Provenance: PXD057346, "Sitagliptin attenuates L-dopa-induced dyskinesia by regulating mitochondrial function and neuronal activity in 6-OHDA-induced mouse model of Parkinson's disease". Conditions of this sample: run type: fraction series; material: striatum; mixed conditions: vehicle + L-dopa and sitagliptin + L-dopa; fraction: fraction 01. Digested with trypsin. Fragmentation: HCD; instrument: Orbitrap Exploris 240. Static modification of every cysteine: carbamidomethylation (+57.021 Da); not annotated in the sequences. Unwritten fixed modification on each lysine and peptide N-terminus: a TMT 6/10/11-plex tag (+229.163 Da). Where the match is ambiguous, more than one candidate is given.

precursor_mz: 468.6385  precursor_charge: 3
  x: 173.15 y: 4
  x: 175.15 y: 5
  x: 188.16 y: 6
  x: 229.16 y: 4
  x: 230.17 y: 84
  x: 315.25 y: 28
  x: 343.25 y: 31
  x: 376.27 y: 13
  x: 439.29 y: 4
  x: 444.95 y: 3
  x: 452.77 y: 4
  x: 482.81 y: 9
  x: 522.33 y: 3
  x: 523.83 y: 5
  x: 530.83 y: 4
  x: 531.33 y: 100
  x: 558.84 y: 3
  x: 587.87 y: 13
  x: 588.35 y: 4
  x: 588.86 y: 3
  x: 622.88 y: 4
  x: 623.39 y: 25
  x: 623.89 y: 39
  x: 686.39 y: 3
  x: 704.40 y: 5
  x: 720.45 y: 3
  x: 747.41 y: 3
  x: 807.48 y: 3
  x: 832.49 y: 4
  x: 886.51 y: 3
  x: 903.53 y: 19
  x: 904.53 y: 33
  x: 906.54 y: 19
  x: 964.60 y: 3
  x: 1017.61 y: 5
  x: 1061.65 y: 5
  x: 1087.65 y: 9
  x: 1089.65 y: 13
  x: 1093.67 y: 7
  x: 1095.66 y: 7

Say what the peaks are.
376.27: y1
439.29: y4²⁺
964.60: y5
482.81: y5²⁺
1061.65: y6
531.33: y6²⁺
343.25: b1
522.33: y6-H2O²⁺
315.25: a1
686.39: int PSGSK
230.17: cleaved tag

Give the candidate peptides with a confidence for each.
LPSGSKK - 99%